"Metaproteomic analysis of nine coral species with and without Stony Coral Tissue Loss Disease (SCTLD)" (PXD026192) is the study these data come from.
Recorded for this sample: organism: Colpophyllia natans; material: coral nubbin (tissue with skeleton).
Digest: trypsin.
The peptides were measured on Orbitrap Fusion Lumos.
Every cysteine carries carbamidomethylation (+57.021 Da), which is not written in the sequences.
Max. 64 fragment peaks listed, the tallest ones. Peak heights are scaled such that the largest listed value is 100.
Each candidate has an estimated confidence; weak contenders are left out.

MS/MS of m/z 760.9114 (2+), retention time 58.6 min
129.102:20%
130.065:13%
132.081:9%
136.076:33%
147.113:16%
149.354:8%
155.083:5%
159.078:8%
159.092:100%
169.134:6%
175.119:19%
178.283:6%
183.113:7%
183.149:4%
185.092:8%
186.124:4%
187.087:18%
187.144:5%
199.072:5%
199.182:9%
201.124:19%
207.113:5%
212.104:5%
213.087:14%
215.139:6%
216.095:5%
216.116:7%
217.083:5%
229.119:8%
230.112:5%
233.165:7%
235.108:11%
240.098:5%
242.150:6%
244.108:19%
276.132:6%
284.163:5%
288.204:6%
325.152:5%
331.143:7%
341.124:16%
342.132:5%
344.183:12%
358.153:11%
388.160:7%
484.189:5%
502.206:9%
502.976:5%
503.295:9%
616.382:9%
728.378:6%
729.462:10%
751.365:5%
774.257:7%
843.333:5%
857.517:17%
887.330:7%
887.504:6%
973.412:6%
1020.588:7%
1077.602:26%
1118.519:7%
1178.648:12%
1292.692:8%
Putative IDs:
* EVNTGYQLLNTIR - 99%
Calculated monoisotopic mass: 1519.7995 Da | Precursor mass error: +5.8 ppm | Bond coverage: 10 of 12 | Measured neutral mass: 1519.808 Da | Stretches of unproven order: E1-V2, N10-T11
Peak annotations: 175.119 -> y1 +R, 288.204 -> y2 +I, 503.295 -> y4 +NT, 616.382 -> y5 +L, 729.462 -> y6 +L, 857.517 -> y7 +Q, 1020.588 -> y8 +Y, 1077.602 -> y9 +G, 1178.648 -> y10 +T, 1292.692 -> y11 +N, 229.119 -> b2 +EV, 325.152 -> b3-H2O, 201.124 -> a2, 136.076 -> imm Y